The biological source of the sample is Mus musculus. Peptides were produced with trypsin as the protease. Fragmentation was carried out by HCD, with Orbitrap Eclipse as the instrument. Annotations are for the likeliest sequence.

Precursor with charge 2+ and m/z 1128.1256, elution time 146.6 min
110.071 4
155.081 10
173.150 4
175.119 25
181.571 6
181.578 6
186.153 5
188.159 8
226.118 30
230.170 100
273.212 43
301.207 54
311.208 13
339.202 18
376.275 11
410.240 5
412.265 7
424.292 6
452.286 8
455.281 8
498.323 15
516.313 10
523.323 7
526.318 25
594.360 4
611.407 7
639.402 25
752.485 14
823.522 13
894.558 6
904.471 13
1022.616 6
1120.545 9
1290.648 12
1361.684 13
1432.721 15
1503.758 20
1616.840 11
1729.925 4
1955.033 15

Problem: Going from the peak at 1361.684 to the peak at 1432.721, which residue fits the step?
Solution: The step is 71.037; alanine (A) has residue mass 71.037 and matches it.

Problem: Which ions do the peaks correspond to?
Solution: 175.119 [y_1] | 516.313 [y_4] | 904.471 [y_8] | 1120.545 [y_10] | 1290.648 [y_12] | 1361.684 [y_13] | 1432.721 [y_14] | 1503.758 [y_15] | 1616.840 [y_16] | 1729.925 [y_17] | 1955.033 [y_20] | 301.207 [b_1] | 455.281 [b_3] | 526.318 [b_4] | 639.402 [b_5] | 752.485 [b_6] | 823.522 [b_7] | 894.558 [b_8] | 1022.616 [b_10] | 273.212 [a_1] | 498.323 [a_4] | 611.407 [a_5] | 155.081 [internal-PG] | 226.118 [internal-PGA] | 339.202 [internal-PGAL] | 452.286 [internal-PGALL] | 523.323 [internal-PGALLA] | 230.170 [cleaved tag]

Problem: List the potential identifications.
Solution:
* [+229.1629]-APGALLAAAGLSESATEIVER, 0.99

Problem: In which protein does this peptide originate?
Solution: Vacuolar protein sorting-associated protein 51 homolog (Vps51, Q3UVL4), residues 381 to 401.